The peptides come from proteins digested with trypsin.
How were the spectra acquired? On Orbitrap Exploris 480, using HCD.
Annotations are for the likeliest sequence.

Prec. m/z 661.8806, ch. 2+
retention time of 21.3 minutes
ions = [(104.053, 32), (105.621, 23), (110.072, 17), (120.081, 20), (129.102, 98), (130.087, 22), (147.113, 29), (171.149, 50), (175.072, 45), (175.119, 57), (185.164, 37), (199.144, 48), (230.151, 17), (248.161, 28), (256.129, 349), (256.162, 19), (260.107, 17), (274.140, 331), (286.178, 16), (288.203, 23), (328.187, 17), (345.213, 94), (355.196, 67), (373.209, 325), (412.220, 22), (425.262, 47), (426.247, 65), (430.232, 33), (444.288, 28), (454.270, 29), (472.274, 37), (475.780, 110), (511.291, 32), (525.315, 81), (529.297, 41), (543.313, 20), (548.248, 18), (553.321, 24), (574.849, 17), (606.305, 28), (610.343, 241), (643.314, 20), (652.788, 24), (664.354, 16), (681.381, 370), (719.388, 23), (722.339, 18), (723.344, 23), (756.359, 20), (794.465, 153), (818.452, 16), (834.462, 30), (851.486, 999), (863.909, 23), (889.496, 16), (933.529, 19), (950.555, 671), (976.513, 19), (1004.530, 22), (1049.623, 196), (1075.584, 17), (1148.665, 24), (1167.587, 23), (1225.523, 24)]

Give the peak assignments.
175.119 [y1 +R], 288.203 [y2 +I], 425.262 [y3 +H], 553.321 [y4 +Q], 610.343 [y5 +G], 681.381 [y6 +A], 794.465 [y7 +I], 851.486 [y8 +G], 426.247 [y8++], 950.555 [y9 +V], 475.780 [y9++], 1049.623 [y10 +V], 525.315 [y10++], 574.849 [y11++ +V], 175.072 [b2 +SS], 274.140 [b3 +V], 373.209 [b4 +V], 472.274 [b5 +V], 529.297 [b6 +G], 664.354 [y6-NH3], 834.462 [y8-NH3], 933.529 [y9-NH3], 256.129 [b3-H2O], 355.196 [b4-H2O], 454.270 [b5-H2O], 511.291 [b6-H2O], 345.213 [a4], 171.149 [int. VV-CO], 199.144 [int. VV], 286.178 [int. SVV], 110.072 [H immonium]

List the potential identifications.
SSVVVGIAGQHIR, almost certain

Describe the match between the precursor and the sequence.
Theoretical m/z 661.8806; mass error 0.0 ppm.

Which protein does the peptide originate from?
Cell division protein FtsA (ftsA, F0RDT6, Cellulophaga lytica), residues 74 to 86.